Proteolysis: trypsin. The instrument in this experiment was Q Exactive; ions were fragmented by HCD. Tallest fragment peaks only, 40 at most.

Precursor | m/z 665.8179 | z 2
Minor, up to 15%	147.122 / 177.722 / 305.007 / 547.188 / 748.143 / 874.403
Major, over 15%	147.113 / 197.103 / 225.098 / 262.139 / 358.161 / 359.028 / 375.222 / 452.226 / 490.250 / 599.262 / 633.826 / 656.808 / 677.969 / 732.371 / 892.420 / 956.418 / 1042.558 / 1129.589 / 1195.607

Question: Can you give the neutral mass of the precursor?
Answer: It comes to 1329.621 Da, via (m/z − 1.00728) × 2.

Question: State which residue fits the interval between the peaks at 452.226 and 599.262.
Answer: That is a gap of 147.036, so it matches methionine (M) with oxidation (residue mass 147.035).

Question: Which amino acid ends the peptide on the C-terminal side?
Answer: K, lysine.

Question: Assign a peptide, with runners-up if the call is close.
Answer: HSNLM(ox)LEDLDK - confident

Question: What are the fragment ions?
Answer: y1 at 147.113, a2 at 197.103, b2 at 225.098, y2 at 262.139, int LED at 358.161, y3 at 375.222, b4 at 452.226, y4 at 490.250, b5 at 599.262, parent-H2O++ at 656.808, y6 at 732.371, b8-CH4SO at 892.420, b8 at 956.418